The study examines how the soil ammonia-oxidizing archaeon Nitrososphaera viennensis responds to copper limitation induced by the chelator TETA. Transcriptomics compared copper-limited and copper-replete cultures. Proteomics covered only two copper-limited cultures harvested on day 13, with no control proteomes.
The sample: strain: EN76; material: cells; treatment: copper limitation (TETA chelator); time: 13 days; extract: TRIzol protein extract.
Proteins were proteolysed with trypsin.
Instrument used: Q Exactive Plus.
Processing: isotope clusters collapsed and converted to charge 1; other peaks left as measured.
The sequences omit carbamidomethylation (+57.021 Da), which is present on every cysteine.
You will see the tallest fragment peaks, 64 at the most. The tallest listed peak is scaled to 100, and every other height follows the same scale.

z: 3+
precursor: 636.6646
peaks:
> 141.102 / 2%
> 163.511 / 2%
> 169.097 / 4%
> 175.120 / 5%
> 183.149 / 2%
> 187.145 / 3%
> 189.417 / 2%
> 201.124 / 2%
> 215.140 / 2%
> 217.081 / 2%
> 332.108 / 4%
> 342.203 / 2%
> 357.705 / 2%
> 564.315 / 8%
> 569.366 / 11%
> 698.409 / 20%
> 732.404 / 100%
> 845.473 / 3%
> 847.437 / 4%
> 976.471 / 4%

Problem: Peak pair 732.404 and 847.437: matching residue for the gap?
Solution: Spacing 115.033 -> aspartate (D), residue mass 115.027.

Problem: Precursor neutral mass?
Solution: 1906.972 Da, which is the difference m/z − 1.00728 multiplied by 3.

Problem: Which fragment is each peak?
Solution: [(732.404, "y6"), (698.409, "b6"), (569.366, "b5"), (564.315, "y4"), (175.120, "y1"), (169.097, "int. PA"), (976.471, "y8"), (847.437, "y7"), (332.108, "int. SED"), (845.473, "b7"), (342.203, "int. VEL"), (141.102, "int. PA-CO"), (357.705, "y6-H2O++"), (217.081, "int. SE")]

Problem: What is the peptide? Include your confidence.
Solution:
#1 KVELVEFSEDPAEFIR (99%)

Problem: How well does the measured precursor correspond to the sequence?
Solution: The calculated value is m/z 636.6632, and the resulting error is +2.3 ppm.